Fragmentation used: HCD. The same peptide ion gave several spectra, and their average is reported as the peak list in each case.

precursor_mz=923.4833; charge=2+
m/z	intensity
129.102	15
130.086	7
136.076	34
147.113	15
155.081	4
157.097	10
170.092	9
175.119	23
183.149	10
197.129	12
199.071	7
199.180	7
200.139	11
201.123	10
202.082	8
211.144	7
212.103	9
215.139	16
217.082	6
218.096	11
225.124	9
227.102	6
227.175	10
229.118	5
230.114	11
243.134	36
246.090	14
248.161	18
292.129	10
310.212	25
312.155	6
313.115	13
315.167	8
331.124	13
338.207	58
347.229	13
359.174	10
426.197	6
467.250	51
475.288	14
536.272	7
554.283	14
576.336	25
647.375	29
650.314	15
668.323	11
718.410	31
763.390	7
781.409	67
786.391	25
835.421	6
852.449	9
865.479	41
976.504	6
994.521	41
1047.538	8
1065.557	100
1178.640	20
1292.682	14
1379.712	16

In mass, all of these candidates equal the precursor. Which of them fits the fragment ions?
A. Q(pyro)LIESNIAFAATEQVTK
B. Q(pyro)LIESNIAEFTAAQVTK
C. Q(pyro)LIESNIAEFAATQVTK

C; Q(pyro)LIESNIAEFAATQVTK.

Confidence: very high, 99%
Matched peaks:
129.102 y1-H2O
130.086 y1-NH3
147.113 y1
197.129 a2
199.071 internal ES-H2O
199.180 internal LI-CO
201.123 internal VT
202.082 internal SN
212.103 internal TQ-H2O
215.139 internal IE-CO
217.082 internal ES
225.124 b2
227.175 internal LI
230.114 internal TQ
243.134 internal IE
248.161 y2
310.212 a3
313.115 internal ESN-H2O
315.167 internal SNI
331.124 internal ESN
338.207 b3
347.229 y3
467.250 b4
475.288 y4
536.272 b5-H2O
554.283 b5
576.336 y5
647.375 y6
650.314 b6-H2O
668.323 b6
718.410 y7
781.409 b7
835.421 b8-NH3
852.449 b8
865.479 y8
976.504 y9-H2O
994.521 y9
1047.538 y10-H2O
1065.557 y10
1178.640 y11
1292.682 y12
1379.712 y13